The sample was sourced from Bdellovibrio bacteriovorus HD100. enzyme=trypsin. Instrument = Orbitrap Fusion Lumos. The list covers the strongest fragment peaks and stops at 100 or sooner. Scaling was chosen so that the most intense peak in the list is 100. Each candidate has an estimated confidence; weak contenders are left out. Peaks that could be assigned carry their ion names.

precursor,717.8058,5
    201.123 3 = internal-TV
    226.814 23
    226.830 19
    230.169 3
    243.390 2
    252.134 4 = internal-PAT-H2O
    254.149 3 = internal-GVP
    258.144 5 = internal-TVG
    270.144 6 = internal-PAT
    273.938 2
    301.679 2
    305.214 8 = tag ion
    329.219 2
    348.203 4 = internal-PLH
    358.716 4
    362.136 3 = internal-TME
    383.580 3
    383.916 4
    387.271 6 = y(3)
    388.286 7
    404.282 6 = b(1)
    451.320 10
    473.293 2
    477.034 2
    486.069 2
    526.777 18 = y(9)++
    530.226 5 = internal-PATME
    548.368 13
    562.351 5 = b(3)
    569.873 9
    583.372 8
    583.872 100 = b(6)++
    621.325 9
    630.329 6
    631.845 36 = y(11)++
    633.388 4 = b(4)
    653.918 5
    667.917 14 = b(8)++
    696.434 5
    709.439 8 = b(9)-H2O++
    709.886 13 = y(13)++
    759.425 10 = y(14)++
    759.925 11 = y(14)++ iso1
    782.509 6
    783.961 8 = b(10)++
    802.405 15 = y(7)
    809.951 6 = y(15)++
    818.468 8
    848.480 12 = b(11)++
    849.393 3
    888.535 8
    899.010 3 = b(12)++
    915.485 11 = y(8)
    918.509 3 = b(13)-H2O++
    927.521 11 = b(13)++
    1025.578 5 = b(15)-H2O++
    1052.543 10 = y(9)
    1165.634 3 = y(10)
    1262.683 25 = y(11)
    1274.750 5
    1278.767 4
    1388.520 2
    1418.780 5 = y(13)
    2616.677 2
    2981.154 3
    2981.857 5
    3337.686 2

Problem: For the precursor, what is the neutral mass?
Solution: The m/z less the proton mass (1.00728), all multiplied by 5, is 3583.993 Da.

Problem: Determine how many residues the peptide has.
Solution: The peptide is 29 residues long.

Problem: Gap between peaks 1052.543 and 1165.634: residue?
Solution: The residue matching the gap of 113.091 is leucine or isoleucine (L/I), residue mass 113.084.

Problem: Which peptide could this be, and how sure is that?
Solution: (tmtpro)-VTGATK(tmtpro)PATMETGLTVGVPLHINEGDVLR
Posterior probability: 99%

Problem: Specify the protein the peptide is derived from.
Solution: Elongation factor P (efp, Q6MKB4), residues 145 to 173.

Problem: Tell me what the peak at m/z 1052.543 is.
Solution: The signal at m/z 1052.543 is annotated y(9): the last 9 residues (HINEGDVLR), charge 1+.